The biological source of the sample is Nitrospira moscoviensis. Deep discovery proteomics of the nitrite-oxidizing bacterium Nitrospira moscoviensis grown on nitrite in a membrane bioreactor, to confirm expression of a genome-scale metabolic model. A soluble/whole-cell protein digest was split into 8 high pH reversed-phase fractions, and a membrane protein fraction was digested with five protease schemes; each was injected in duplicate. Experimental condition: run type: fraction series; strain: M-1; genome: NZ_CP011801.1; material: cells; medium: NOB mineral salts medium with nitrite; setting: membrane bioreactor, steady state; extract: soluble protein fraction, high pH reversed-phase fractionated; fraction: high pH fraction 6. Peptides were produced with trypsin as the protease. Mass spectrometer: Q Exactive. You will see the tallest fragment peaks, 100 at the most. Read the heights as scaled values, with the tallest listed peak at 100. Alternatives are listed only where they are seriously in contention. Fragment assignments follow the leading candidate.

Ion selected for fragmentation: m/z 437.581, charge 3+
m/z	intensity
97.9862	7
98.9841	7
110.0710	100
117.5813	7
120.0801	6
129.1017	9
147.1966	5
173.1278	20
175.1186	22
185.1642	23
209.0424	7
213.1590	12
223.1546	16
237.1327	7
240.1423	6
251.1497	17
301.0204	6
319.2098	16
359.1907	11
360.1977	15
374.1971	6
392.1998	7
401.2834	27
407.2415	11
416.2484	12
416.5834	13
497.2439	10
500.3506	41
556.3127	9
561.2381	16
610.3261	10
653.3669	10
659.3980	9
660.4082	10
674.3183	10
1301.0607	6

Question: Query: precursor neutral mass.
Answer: 1309.721 Da, i.e. (m/z − 1.00728) × 3.

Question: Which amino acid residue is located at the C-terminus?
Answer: Arginine, R.

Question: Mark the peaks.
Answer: 175.12 y1, 401.28 y3, 500.35 y4, 319.21 y5^2+, 561.24 b4, 674.32 b5, 240.14 b2-64, 497.24 b4-64, 610.33 b5-64, 416.25 p-64^3+, 185.16 VL-28 internal, 213.16 VL internal, 223.15 LH-28 internal, 237.13 HV internal, 251.15 LH internal, 110.07 immonium H, 416.58 p-64^3+ iso1

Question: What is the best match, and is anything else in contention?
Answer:
1) M(ox)RQELHVLLR (confidence 0.99)

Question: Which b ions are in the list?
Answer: b4 and b5.